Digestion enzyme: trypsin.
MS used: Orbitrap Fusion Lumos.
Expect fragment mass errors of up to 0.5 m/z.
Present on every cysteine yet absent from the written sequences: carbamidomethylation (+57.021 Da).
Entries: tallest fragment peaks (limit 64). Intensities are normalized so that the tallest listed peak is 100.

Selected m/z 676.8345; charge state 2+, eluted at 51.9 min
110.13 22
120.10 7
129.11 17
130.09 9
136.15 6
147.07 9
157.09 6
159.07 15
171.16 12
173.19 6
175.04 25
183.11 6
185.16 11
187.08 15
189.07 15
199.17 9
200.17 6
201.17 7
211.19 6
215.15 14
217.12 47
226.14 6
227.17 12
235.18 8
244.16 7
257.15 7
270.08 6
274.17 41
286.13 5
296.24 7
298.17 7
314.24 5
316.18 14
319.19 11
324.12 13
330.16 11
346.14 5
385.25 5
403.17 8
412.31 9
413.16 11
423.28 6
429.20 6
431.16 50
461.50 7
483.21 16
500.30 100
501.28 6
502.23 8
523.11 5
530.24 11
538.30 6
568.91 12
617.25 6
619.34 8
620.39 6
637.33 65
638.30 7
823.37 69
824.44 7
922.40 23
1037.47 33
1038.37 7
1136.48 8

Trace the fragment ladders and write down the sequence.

Precursor: m/z 676.8345; charge: 2+; neutral mass: 1351.654 Da.

y series, C-terminal residue first, counted from water plus a proton (19.018):
y1 175.04: +156.02 = R
y2 274.17: +99.13 = V
y4 500.30: +226.13 = possibly E + P, or L/I + L/I (order not shown)
y5 637.33: +137.03 = H
y6 823.37: +186.04 = W
y7 922.40: +99.03 = V
y8 1037.47: +115.07 = D
y9 1136.48: +99.01 = V
Interval from the last y ion to the full peptide (MH+): 216.18 = possibly D + T, or E + S (order not shown)

b series (read from the N-terminus; start 1.007, a proton):
b2 217.12: +216.11 = possibly D + T, or E + S (order not shown)
b3 316.18: +99.06 = V
b4 431.16: +114.98 = D
b5 530.24: +99.08 = V

Combined: [216.11 Da]VDVWH[226.13 Da]VR. These steps give only the mass of each gap.

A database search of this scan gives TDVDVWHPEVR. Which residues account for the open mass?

Gap 216.11 -> TD (216.075)
Gap 226.13 -> PE (226.095)
Whole peptide: calculated 1351.652 Da, measured 1351.654.

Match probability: 99%
Ions assigned: 110.13 (immonium H); 157.09 (y1-H2O); 159.07 (immonium W); 175.04 (y1); 189.07 (a2); 199.17 (b2-H2O); 217.12 (b2); 257.15 (y2-NH3); 274.17 (y2); 298.17 (b3-H2O); 316.18 (b3); 319.19 (y5^2+); 385.25 (y3-H2O); 412.31 (y6^2+); 413.16 (b4-H2O); 431.16 (b4); 483.21 (y4-NH3); 500.30 (y4); 501.28 (y4 13C); 502.23 (a5); 530.24 (b5); 568.91 (y9^2+); 619.34 (y5-H2O); 637.33 (y5); 638.30 (y5 13C); 823.37 (y6); 824.44 (y6 13C); 922.40 (y7); 1037.47 (y8); 1038.37 (y8 13C); 1136.48 (y9)